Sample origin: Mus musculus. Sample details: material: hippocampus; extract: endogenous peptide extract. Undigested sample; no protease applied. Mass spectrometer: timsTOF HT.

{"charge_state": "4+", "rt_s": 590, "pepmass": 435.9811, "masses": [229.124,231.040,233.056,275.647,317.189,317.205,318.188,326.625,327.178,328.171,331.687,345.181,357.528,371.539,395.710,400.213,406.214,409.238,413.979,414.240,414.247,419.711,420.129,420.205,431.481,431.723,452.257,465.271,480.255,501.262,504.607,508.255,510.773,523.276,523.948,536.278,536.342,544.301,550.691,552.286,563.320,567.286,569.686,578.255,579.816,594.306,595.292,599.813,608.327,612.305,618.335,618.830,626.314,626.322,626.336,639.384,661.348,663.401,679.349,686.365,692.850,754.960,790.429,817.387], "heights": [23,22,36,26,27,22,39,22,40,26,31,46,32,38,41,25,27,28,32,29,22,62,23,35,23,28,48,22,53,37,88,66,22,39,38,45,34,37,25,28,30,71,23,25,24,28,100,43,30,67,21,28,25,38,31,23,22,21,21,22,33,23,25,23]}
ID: SRTYSKDLFERKPN
ID confidence: 90%
Mods: none
Calculated monoisotopic mass: 1739.8955 Da
Matched intensity: 34%
Backbone bonds with an ion: 6 of 13
From protein: Receptor-type tyrosine-protein phosphatase N2 (Ptprn2, P80560)
Position in protein: 435-448
Taxon: Mus musculus
Fragment annotation:
a3: 317.189
b3-H2O: 327.178
b3: 345.181
y6^2+: 395.710
internal ERK: 414.247
b7^2+: 419.711
p-H2O^4+: 431.481
p-NH3^4+: 431.723
y7^2+: 452.257
y8-NH3^2+: 501.262
b12^3+: 504.607
b4: 508.255
b5-NH3: 578.255
b5: 595.292
y10-H2O^2+: 608.327
y5-NH3: 626.322
y6: 790.429